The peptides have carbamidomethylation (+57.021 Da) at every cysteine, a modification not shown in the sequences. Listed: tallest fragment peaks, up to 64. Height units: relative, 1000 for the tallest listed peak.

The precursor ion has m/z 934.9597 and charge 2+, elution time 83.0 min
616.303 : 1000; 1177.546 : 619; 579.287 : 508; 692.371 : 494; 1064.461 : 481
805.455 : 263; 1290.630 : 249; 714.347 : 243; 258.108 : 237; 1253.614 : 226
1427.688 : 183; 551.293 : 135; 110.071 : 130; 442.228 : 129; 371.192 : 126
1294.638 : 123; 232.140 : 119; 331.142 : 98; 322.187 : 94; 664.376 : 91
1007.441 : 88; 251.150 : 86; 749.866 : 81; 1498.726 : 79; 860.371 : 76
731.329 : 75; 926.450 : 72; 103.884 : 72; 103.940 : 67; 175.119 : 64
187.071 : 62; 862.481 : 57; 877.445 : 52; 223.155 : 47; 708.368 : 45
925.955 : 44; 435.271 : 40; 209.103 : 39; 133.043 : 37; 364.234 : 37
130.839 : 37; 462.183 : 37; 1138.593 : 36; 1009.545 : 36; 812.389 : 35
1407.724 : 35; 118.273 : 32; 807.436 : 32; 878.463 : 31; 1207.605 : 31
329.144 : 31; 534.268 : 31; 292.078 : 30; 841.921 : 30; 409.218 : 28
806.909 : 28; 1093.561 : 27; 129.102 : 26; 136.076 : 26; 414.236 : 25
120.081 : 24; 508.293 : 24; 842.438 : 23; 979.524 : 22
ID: DAALAHIIGFEDPSAEGR, probability 99%
Modified residues: none | Calculated monoisotopic mass: 1867.9064 Da | Error: -0.9 ppm
Identified fragments:
616.303 : 1000 (y6); 1177.546 : 619 (y11); 579.287 : 508 (b6); 692.371 : 494 (b7); 1064.461 : 481 (y10)
805.455 : 263 (b8); 1290.630 : 249 (y12); 714.347 : 243 (y13++); 258.108 : 237 (b3); 1253.614 : 226 (b12)
1427.688 : 183 (y13); 551.293 : 135 (a6); 110.071 : 130 (H immonium); 442.228 : 129 (b5); 371.192 : 126 (b4)
1294.638 : 123 (n/a); 232.140 : 119 (y2); 331.142 : 98 (n/a); 322.187 : 94 (int LAH); 664.376 : 91 (a7)
1007.441 : 88 (y9); 251.150 : 86 (int HI); 749.866 : 81 (y14++); 1498.726 : 79 (y14); 860.371 : 76 (y8)
731.329 : 75 (y7); 926.450 : 72 (precursor-NH3++); 103.884 : 72 (n/a); 103.940 : 67 (n/a); 175.119 : 64 (y1)
187.071 : 62 (b2); 862.481 : 57 (b9); 877.445 : 52 (y17++); 223.155 : 47 (int HI-CO); 708.368 : 45 (n/a)
925.955 : 44 (precursor-H2O++); 435.271 : 40 (int LAHI); 209.103 : 39 (int AH); 133.043 : 37 (n/a); 364.234 : 37 (int HII)
130.839 : 37 (n/a); 462.183 : 37 (n/a); 1138.593 : 36 (b11); 1009.545 : 36 (b10); 812.389 : 35 (n/a)
1407.724 : 35 (n/a); 118.273 : 32 (n/a); 807.436 : 32 (n/a); 878.463 : 31 (n/a); 1207.605 : 31 (n/a)
329.144 : 31 (n/a); 534.268 : 31 (n/a); 292.078 : 30 (n/a); 841.921 : 30 (y16++); 409.218 : 28 (n/a)
806.909 : 28 (n/a); 1093.561 : 27 (n/a); 129.102 : 26 (n/a); 136.076 : 26 (n/a); 414.236 : 25 (a5)
120.081 : 24 (F immonium); 508.293 : 24 (n/a); 842.438 : 23 (n/a); 979.524 : 22 (n/a)

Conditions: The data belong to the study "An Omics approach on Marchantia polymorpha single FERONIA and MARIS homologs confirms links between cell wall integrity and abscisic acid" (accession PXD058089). Sample species: Marchantia polymorpha. Experimental condition: run type: fraction series; material: thallus with rhizoids; pooled conditions: Tak-1, Tak-2, Mpfer-1, Mpmri-1; extract: strong cation exchange fractionation; fraction: SCX fraction 8. The sample was digested using trypsin. Instrument = Q Exactive Plus; fragmentation = HCD.